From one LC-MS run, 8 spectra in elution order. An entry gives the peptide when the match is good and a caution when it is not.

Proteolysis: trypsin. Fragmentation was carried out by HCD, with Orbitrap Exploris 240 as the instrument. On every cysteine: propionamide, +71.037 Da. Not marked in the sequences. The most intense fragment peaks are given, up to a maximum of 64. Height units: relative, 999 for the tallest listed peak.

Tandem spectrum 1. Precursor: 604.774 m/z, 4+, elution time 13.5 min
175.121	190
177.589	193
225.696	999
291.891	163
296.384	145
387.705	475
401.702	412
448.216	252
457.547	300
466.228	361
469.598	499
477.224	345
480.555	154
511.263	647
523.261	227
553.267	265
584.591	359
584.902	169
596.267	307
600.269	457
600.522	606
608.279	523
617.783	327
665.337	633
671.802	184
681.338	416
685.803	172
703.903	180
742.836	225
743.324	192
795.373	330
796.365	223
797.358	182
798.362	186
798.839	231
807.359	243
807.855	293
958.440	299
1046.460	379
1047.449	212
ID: RPGAEPGHEGSTGHSYN[Deamidated]QYSQR
Probability correct: 65%
Also possible: RPGAEPGHEGSTGHSYNQYSQR selected as M+1 15%; another sequence or form 20%
Either deamidation, or the instrument picked a heavier isotope.
Assignments, taking the likeliest candidate: 511.263 = b5, 665.337 = b7, 600.522 = prec-NH3++++, 608.279 = b13-H2O++, 600.269 = prec-H2O++++, 681.338 = y5, 401.702 = b8++, 1046.460 = y8, 466.228 = b9++, 584.591 = y15+++, 457.547 = b14+++, 807.855 = y14++, 553.267 = y4, 798.839 = y14-H2O++, 796.365 = y6, 743.324 = y13++, 175.121 = y1, 685.803 = b14++

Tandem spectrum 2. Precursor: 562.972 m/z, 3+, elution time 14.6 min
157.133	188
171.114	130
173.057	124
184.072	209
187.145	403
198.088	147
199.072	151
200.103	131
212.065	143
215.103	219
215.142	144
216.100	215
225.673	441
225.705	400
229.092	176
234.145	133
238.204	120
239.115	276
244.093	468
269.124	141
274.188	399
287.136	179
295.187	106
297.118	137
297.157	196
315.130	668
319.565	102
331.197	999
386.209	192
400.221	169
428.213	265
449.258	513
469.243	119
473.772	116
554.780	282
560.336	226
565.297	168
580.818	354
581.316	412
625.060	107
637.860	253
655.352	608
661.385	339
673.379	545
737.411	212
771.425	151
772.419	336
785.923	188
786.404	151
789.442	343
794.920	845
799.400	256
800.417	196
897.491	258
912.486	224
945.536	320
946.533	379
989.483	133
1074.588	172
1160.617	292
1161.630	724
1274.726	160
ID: VNGAAISQGVQ[Deamidated]TTKPSK
Probability correct: 45%
Also possible: VNGAAISQ[Deamidated]GVQTTKPSK 45%
These differ only in where the modification sits.
Assignments, taking the likeliest candidate: 331.197 = y3, 1161.630 = y11, 673.379 = y13++, 581.316 = y11++, 946.533 = y9, 661.385 = y6, 772.419 = y7-H2O, 897.491 = b10, 637.860 = y12++, 560.336 = y5, 737.411 = y15++, 386.209 = int(ISQG), 785.923 = y16-NH3++, 1074.588 = y10, 1274.726 = y12, 234.145 = y2, 473.772 = y9++

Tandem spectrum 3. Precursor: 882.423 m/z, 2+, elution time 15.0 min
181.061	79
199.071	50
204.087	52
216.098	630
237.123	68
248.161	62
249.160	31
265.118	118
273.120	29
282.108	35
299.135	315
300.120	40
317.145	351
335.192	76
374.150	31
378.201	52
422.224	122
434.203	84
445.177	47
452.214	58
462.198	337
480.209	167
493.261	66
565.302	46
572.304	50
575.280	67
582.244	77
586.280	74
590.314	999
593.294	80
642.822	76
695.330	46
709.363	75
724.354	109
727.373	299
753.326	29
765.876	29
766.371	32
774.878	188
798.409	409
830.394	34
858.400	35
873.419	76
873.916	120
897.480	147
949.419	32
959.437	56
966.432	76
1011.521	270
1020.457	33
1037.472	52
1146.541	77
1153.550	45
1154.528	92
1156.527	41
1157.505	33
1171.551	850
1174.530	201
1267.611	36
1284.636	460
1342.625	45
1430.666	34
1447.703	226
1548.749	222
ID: SQTYVCNVAHPASSTK
Probability correct: 75%
Also possible: another sequence or form 25%
Assignments: 590.314 = y6, 216.098 = b2, 1284.636 = y12, 798.409 = y8, 317.145 = b3, 462.198 = b4-H2O, 299.135 = b3-H2O, 727.373 = y7, 1011.521 = y10, 1447.703 = y13, 1548.749 = y14, 1174.530 = b10, 774.878 = y14++, 480.209 = b4, 897.480 = y9, 422.224 = y4, 873.916 = prec-NH3++, 265.118 = int(TY), 724.354 = y13++, 593.294 = y11++, 1146.541 = a10, 966.432 = b8, 642.822 = y12++, 873.419 = prec-H2O++, 335.192 = y3, 709.363 = y7-H2O, 237.123 = int(TY-CO), 493.261 = y5, 248.161 = y2, 452.214 = a4, 1037.472 = b9, 199.071 = b2-NH3, 572.304 = y6-H2O, 1342.625 = b12, 1156.527 = b10-H2O, 300.120 = b3-NH3, 1267.611 = y12-NH3, 830.394 = y15-NH3++, 1430.666 = y13-NH3, 1157.505 = b10-NH3, 766.371 = y14-NH3++, 765.876 = y14-H2O++, 753.326 = b6

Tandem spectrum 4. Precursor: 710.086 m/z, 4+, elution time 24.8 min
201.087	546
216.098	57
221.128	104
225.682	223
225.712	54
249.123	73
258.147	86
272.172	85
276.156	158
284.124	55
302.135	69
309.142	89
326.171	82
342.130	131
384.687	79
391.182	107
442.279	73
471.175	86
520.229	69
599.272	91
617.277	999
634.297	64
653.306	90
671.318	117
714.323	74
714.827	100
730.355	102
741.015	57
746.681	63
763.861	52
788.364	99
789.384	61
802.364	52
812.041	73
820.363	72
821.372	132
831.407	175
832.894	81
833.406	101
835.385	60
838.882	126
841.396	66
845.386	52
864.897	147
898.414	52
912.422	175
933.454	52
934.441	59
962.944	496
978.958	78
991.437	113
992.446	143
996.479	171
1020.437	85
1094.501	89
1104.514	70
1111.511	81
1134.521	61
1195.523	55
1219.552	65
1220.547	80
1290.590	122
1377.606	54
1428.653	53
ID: GDIHTFPLDLSN[Deamidated]SAHHSLSSM[Oxidation]MAVPR
Probability correct: 45%
Also possible: GDIHTFPLDLSN[Deamidated]SAHHSLSSMM[Oxidation]AVPR 40%; another sequence or form 15%
These differ only in where the modification sits.
Assignments, taking the likeliest candidate: 912.422 = y17-H2O++, 996.479 = b9, 864.897 = y16++, 821.372 = y15++, 671.318 = b6, 653.306 = b6-H2O, 258.147 = a3, 272.172 = y2, 832.894 = y16-CH4SO++, 384.687 = b7++, 978.958 = y18++, 442.279 = y4, 789.384 = y7-H2O, 763.861 = y14++

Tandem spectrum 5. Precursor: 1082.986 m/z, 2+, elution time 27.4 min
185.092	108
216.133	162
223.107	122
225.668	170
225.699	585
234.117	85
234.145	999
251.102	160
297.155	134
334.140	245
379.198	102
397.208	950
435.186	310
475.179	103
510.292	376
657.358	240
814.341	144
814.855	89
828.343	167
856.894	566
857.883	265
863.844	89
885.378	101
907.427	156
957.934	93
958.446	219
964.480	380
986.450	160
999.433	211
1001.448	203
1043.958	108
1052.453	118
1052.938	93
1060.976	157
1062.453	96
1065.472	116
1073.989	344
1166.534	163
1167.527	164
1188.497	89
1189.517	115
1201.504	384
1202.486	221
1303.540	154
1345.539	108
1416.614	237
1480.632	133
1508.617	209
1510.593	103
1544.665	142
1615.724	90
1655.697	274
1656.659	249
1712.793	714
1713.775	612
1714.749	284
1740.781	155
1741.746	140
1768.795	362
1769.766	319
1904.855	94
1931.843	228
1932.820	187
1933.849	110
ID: YSTTPAQLDSDGSYFLYSK plus a sodium ion in place of a proton (+21.982 Da), site not determined
Probability correct: 90%
Assignments: 234.145 = y2, 397.208 = y3, 1712.793 = y15, 856.894 = y15++, 1201.504 = b11, 964.480 = y8, 510.292 = y4, 1768.795 = b16, 1073.989 = prec-H2O++, 435.186 = b4-H2O, 1655.697 = b15, 334.140 = b3-H2O, 657.358 = y5, 1416.614 = y12, 1931.843 = b17, 999.433 = b9, 1508.617 = b14, 1001.448 = y18++, 1166.534 = y10, 216.133 = y2-H2O, 251.102 = b2, 907.427 = y16++, 1740.781 = a16, 1303.540 = y11, 1544.665 = y13, 297.155 = int(PAQ), 223.107 = a2, 1345.539 = b13, 379.198 = y3-H2O, 957.934 = y17++, 1615.724 = y14

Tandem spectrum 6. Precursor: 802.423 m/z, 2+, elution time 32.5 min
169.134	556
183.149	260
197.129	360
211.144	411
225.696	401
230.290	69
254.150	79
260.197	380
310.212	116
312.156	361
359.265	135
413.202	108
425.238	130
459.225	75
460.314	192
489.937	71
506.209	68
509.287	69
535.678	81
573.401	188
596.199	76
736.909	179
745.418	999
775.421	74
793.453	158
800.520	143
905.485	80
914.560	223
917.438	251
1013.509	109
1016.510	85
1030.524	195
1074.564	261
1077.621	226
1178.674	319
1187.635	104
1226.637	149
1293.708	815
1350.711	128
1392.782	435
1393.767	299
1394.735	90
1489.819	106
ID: VPLDMAAGFNMPLVK selected as M+1
Probability correct: 45%
Also possible: another sequence or form 55%
Assignments: 169.134 = a2, 197.129 = b2, 1030.524 = y10-NH3, 359.265 = y3, 425.238 = b4, 310.212 = b3, 905.485 = y8

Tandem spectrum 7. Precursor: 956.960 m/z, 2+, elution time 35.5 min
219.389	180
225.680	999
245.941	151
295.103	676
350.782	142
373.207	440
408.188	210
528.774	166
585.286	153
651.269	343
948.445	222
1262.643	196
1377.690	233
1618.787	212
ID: [Formyl]-EHLQDMGLVDLFNPEK
Probability correct: 40%
Also possible: another sequence or form 60%
Assignments: 295.103 = b2, 373.207 = y3, 651.269 = b5, 1377.690 = y12, 948.445 = prec-NH3++, 1618.787 = y14, 408.188 = b3, 1262.643 = y11

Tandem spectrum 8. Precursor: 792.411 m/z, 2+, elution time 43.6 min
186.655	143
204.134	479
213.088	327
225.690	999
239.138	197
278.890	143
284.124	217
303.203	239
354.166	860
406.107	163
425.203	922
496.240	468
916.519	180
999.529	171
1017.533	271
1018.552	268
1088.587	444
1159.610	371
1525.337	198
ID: [Formyl]-LPDAAATELEELVGK
Probability correct: 90%
Mods: formylation on the N-terminus
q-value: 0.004
Residues the ladder does not order: L1-P2, T7-L12, G14-K15
Assignments: 425.203 = b4, 354.166 = b3, 204.134 = y2, 496.240 = b5, 1088.587 = y10, 1159.610 = y11, 213.088 = int(PD), 1017.533 = y9, 303.203 = y3, 284.124 = int(PDA), 239.138 = b2, 999.529 = y9-H2O